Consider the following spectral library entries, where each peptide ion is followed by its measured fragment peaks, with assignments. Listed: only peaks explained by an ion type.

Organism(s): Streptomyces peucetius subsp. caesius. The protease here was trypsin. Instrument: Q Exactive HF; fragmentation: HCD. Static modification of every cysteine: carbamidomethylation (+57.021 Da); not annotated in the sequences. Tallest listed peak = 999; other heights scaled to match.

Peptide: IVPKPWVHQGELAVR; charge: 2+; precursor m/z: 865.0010
175.119, 155 y1
185.165, 165 a2
213.160, 71 b2
226.155, 904 PK internal
284.139, 206 PW internal
383.208, 109 PWV internal
458.309, 66 y4
597.822, 55 y10^2+
608.357, 52 PKPWV internal
644.374, 146 y6
646.349, 999 y11^2+
710.403, 72 y12^2+
758.923, 422 y13^2+
772.433, 134 y7
909.490, 420 y8
1008.560, 181 y9
1194.630, 95 y10
1291.691, 862 y11
1516.840, 171 y13
How sure: confident